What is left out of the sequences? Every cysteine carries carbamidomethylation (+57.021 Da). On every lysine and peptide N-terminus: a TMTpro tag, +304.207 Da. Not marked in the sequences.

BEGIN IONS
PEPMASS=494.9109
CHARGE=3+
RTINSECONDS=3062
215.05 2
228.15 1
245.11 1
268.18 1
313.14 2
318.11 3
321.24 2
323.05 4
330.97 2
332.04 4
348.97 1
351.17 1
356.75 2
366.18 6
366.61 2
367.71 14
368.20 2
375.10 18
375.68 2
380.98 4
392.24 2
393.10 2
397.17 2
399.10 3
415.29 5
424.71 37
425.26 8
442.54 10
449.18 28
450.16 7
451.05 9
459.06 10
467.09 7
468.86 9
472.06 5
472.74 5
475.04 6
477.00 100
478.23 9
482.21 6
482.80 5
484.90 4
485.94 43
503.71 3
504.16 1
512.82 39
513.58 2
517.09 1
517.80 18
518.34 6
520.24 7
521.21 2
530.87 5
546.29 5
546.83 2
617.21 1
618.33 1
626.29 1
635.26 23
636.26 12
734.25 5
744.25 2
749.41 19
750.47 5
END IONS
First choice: DDTLVDAGCGR
Probability correct: 0.99
Modified residues: only the fixed ones
Formula: C53[13C]7H100N16[15N]2O23S
Calculated mass: 1481.7105 Da
Explained intensity: 29%
Protein: Geranyl diphosphate 2-C-methyltransferase (KY5_0685, A0A291Q2F3)
Species: Streptomyces formicae
Precursor neutral mass: 1481.711 Da
Residues whose order the peaks leave open: D1-L4, C9-R11
Annotation: y4 at 449.18 | y6 at 635.26 | b4 at 749.41 | y3-NH3 at 375.10 | b7²⁺ at 517.80 | y7²⁺ at 367.71 | y5 at 520.24 | y4 13C at 450.16 | b6²⁺ at 482.21 | y7 at 734.25 | b8²⁺ at 546.29 | b4 13C at 750.47 | y6²⁺ at 318.11 | y5 13C at 521.21

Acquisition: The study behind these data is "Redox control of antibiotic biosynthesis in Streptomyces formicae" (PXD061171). Material from Streptomyces formicae was analysed. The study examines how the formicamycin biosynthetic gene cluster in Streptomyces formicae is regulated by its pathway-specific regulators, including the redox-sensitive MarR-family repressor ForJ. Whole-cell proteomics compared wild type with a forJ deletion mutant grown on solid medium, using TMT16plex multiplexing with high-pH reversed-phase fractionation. Sample conditions: material: whole-cell biomass; medium: SFM agar; time: 5 days growth. The digest was prepared with trypsin. The spectra come from Orbitrap Eclipse, and fragmentation was by CID. Low-resolution MS/MS; allow 0.5 m/z on fragment masses.